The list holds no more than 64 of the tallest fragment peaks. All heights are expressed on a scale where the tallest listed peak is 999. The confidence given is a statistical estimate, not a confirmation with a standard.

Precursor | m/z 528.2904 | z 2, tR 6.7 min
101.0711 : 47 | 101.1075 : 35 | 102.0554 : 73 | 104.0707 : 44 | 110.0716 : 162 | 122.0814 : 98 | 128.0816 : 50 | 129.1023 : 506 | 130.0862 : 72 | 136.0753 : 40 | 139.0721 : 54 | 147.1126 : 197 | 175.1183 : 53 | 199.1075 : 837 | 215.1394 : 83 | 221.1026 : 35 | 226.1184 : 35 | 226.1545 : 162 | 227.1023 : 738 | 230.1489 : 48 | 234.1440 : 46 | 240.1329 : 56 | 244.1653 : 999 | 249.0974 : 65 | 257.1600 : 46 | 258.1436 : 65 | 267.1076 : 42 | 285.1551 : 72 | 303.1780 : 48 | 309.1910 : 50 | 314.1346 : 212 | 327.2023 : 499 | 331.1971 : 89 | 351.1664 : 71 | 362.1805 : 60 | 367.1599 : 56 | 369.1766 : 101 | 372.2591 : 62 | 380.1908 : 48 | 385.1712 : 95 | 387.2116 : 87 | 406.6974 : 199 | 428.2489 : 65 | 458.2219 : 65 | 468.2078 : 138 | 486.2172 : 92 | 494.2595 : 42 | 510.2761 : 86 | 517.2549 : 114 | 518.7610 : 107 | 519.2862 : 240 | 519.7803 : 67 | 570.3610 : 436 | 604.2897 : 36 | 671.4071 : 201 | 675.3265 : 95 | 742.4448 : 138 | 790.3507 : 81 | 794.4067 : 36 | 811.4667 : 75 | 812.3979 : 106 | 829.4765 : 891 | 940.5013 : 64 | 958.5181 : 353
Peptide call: PESATPTKPK (high, 99%)
Chemical formula: C46H78N12O16
Backbone bonds with an ion: 8 of 9
Cleavage: one end was not made by the enzyme
Marked peaks: Imm-K (101.11); Imm-E (102.06); y1-H2O (129.10); y1-NH3 (130.09); y1 (147.11); a2 (199.11); y2-H2O (226.15); b2 (227.10); int TK (230.15); y2 (244.17); b3 (314.13); y6-H2O(2+) (327.20); b4-H2O (367.16); y3 (372.26); b4 (385.17); int TPTK (428.25); a5 (458.22); b5-H2O (468.21); b5 (486.22); p-H2O(2+) (519.29); p-NH3(2+) (519.78); y5 (570.36); y6 (671.41); y7 (742.44); b8-H2O (794.41); y8-H2O (811.47); y8 (829.48); y9-H2O (940.50); y9 (958.52)

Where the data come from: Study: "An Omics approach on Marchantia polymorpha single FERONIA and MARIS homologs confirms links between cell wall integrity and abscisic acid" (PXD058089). Source species: Marchantia polymorpha. Conditions of this sample: run type: fraction series; material: thallus with rhizoids; pooled conditions: Tak-1, Tak-2, Mpfer-1, Mpmri-1; extract: strong cation exchange fractionation; fraction: SCX fraction 6. The proteins were cleaved with trypsin. Fragment spectra were generated by HCD and measured on Q Exactive Plus.